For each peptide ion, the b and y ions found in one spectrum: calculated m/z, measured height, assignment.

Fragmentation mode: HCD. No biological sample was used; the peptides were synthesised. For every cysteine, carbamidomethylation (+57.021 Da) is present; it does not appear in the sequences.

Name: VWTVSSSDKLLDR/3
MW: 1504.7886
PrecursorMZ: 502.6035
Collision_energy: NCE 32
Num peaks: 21
175.119 54 y1
286.155 30 b2
290.146 6 y2
387.203 5 b3
403.230 11 y3
423.738 4 y7++
467.254 12 y8++
486.271 8 b4
510.770 73 y9++
516.314 17 y4
560.304 39 y10++
610.828 100 y11++
644.409 18 y5
660.335 3 b6
666.346 40 b12++
703.867 29 y12++
759.436 9 y6
846.468 14 y7
933.500 18 y8
1020.532 74 y9
1119.600 10 y10

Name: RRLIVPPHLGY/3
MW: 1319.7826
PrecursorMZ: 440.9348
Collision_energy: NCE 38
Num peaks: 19
157.108 3 b2++
182.081 12 y1
213.650 3 b3++
239.103 10 y2
270.192 5 b4++
313.210 1 b2
319.727 100 b5++
352.187 1 y3
368.253 73 b6++
416.779 95 b7++
426.294 1 b3
485.309 30 b8++
489.246 1 y4
539.378 2 b4
586.298 1 y5
638.446 8 b5
683.351 4 y6
735.499 1 b6
832.552 4 b7

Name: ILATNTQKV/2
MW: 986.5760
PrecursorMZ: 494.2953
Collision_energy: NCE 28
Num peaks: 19
118.086 1 y1
227.175 41 b2
246.181 7 y2
298.213 5 b3
345.693 1 y6++
374.240 3 y3
381.211 1 y7++
399.260 1 b4
435.756 1 b8++
437.753 2 y8++
475.287 4 y4
513.303 1 b5
589.330 7 y5
614.351 1 b6
690.378 18 y6
742.409 1 b7
761.415 100 y7
870.504 1 b8
874.499 25 y8

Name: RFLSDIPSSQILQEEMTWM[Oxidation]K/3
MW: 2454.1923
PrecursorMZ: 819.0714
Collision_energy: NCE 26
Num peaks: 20
147.113 13 y1
294.148 16 y2
415.232 5 b7++
480.228 13 y3
566.293 20 b10++
581.275 23 y4
619.320 16 b5
622.835 35 b11++
732.404 100 b6
841.358 19 y6
862.405 18 y14++
872.449 4 b15++
916.489 6 b8
970.401 33 y7
1003.521 5 b9
1098.459 45 y8
1131.579 43 b10
1211.543 32 y9
1244.663 24 b11
1357.747 16 b12

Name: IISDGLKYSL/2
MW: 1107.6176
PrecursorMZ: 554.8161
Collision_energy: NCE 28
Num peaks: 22
132.102 9 y1
219.134 8 y2
227.175 58 b2
314.207 6 b3
382.197 2 y3
398.216 1 y7++
429.234 2 b4
441.732 1 y8++
445.753 1 b8++
486.256 4 b5
489.269 4 b9++
498.274 3 y9++
510.292 16 y4
599.340 2 b6
623.376 3 y5
680.398 14 y6
727.435 1 b7
795.425 10 y7
882.457 100 y8
890.498 3 b8
977.530 4 b9
995.541 10 y9

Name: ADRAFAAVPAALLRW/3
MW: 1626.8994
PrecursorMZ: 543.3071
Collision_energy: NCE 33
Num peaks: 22
205.097 5 y1
316.661 2 b6++
343.172 1 b3
352.180 4 b7++
361.198 4 y2
401.714 1 b8++
413.750 81 y7++
450.240 1 b9++
474.282 13 y3
485.759 1 b10++
521.277 1 b11++
561.278 3 b5
587.366 15 y4
632.315 17 b6
658.404 47 y5
703.352 100 b7
712.412 4 b14++
729.441 43 y6
802.421 64 b8
826.493 92 y7
925.562 1 y8
1041.548 1 b11